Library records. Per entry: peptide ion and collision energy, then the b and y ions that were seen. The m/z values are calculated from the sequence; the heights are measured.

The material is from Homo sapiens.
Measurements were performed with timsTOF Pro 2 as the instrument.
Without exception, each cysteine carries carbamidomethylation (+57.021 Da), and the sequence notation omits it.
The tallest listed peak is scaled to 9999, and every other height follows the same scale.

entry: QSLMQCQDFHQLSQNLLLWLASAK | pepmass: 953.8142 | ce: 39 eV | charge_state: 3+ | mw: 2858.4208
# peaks
305.182,8217 <y(3)+>
329.182,4108 <b(3)+>
376.219,8139 <y(4)+>
460.222,9999 <b(4)+>
489.303,1705 <y(5)+>
588.281,7904 <b(5)+>
628.872,1860 <y(11)++>
638.266,8915 <b(10)++>
672.388,9457 <y(12)++>
675.382,5346 <y(6)+>
702.295,4187 <b(11)++>
758.837,6513 <b(12)++>
788.466,4650 <y(7)+>
792.959,5659 <y(14)++>
802.353,6122 <b(13)++>
861.489,6664 <y(15)++>
866.383,5893 <b(14)++>
901.551,6357 <y(8)+>
935.023,4729 <y(16)++>
979.946,5039 <b(16)++>
991.397,4497 <b(8)+>
992.536,2558 <y(17)++>
1036.488,1550 <b(17)++>
1056.565,5815 <y(18)++>
1093.030,775 <b(18)++>
1136.581,5039 <y(19)++>
1200.610,8681 <y(20)++>
1256.736,3952 <y(11)+>
1266.130,5346 <y(21)++>
1275.525,3488 <b(10)+>
1343.768,3178 <y(12)+>

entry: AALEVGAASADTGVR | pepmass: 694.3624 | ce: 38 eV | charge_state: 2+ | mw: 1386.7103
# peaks
385.208,8583 <b(4)+>
618.321,7524 <y(6)+>
705.353,6635 <y(7)+>
904.448,9999 <y(10)+>
1003.517,9203 <y(11)+>
1057.516,6816 <b(12)+>

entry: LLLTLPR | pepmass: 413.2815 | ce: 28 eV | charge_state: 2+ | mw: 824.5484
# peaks
272.172,6479 <y(2)+>
340.259,3332 <b(3)+>
385.256,9999 <y(3)+>
486.303,7685 <y(4)+>
599.388,8612 <y(5)+>
712.472,8149 <y(6)+>

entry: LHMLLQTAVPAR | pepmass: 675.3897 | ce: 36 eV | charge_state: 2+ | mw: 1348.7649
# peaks
343.209,5414 <y(3)+>
608.359,9999 <b(5)+>
614.362,8168 <y(6)+>
742.421,5082 <y(7)+>
837.465,5668 <b(7)+>
855.505,3916 <y(8)+>
908.502,8666 <b(8)+>
968.589,5331 <y(9)+>
1099.629,3916 <y(10)+>

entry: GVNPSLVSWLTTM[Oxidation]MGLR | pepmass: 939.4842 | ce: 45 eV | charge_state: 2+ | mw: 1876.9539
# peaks
345.224,3405 <y(3)+>
455.225,7187 <b(5)+>
476.265,1297 <y(4)+>
568.309,7026 <b(6)+>
623.300,3999 <y(5)+>
667.377,9999 <b(7)+>
724.348,4973 <y(6)+>
754.409,3567 <b(8)+>
825.396,9403 <y(7)+>
938.480,5082 <y(8)+>
940.489,3730 <b(9)+>
1053.573,2486 <b(10)+>
1124.559,5947 <y(9)+>
1154.620,1946 <b(11)+>
1211.591,3242 <y(10)+>
1310.660,2756 <y(11)+>
1423.744,1676 <y(12)+>
1607.828,540 <y(14)+>

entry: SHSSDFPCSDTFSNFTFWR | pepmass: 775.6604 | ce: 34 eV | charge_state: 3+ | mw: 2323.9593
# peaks
312.130,1262 <b(3)+>
361.198,1833 <y(2)+>
379.659,3286 <b(7)++>
459.674,2095 <b(8)++>
508.267,3881 <y(3)+>
514.189,1190 <b(5)+>
552.767,3476 <y(8)++>
560.704,1380 <b(10)++>
603.291,3405 <y(9)++>
609.314,3808 <y(4)+>
611.227,9999 <b(11)++>
660.804,1857 <y(10)++>
661.258,3857 <b(6)+>
704.320,428 <y(11)++>
728.278,1976 <b(13)++>
756.383,2262 <y(5)+>
758.310,904 <b(7)+>
785.299,1500 <b(14)++>
832.862,2834 <y(13)++>
858.833,1428 <b(15)++>
870.426,3928 <y(6)+>
918.341,2167 <b(8)+>
957.458,5644 <y(7)+>
982.891,1571 <b(17)++>
1005.373,928 <b(9)+>
1104.526,3071 <y(8)+>
1120.400,571 <b(10)+>
1205.574,1238 <y(9)+>
1221.448,2190 <b(11)+>
1320.601,1166 <y(10)+>
1407.633,1476 <y(11)+>